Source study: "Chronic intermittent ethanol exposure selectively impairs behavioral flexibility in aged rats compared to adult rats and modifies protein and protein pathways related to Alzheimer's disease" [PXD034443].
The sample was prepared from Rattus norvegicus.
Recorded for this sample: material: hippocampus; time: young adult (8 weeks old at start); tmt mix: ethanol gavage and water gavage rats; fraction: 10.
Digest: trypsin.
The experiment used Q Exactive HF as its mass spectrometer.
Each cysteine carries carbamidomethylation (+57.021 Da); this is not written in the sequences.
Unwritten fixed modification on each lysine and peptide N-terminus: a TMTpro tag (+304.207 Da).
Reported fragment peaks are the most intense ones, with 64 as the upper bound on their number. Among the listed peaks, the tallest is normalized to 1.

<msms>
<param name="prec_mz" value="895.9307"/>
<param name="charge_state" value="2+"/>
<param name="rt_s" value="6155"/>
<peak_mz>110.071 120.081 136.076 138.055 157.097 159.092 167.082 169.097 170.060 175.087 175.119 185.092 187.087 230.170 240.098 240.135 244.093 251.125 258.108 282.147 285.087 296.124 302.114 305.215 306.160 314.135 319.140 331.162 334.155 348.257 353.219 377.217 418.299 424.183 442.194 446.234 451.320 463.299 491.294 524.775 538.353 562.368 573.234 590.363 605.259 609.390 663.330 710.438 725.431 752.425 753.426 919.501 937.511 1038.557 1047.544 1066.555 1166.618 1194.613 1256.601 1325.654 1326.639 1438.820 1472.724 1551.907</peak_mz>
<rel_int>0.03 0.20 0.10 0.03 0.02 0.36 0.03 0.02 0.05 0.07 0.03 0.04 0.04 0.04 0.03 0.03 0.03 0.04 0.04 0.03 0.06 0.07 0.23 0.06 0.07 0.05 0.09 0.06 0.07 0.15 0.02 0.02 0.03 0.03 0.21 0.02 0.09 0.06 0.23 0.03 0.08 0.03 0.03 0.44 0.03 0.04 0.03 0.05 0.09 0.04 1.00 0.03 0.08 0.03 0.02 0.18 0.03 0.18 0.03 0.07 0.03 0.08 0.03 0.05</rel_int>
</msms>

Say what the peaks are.
319.140 is y_2 +WN | 491.294 is b_1 +W | 590.363 is b_2 +V | 753.426 is b_3 +Y | 937.511 is b_5 +PS | 1066.555 is b_6 +E | 1194.613 is b_7 +Q | 1325.654 is b_8 +M | 1472.724 is b_9 +F | 302.114 is y_2-NH3 | 919.501 is b_5-H2O | 463.299 is a_1 | 562.368 is a_2 | 725.431 is a_3 | 1038.557 is a_6 | 1166.618 is a_7 | 157.097 is internal-PS-CO | 167.082 is internal-PS-H2O | 185.092 is internal-PS | 240.098 is internal-EQ-H2O | 258.108 is internal-EQ | 296.124 is internal-PSE-H2O | 306.160 is internal-FW-CO | 314.135 is internal-PSE | 334.155 is internal-FW | 442.194 is internal-PSEQ | 573.234 is internal-PSEQM | 120.081 is imm. F | 136.076 is imm. Y | 159.092 is imm. W | 305.215 is intact tag

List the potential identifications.
WVYPSEQMFWN (confident)

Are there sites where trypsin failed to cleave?
The peptide contains none.

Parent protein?
Holocytochrome c-type synthase (Hccs, D3ZL85), residues 124 to 134 (shared; other genes: 1).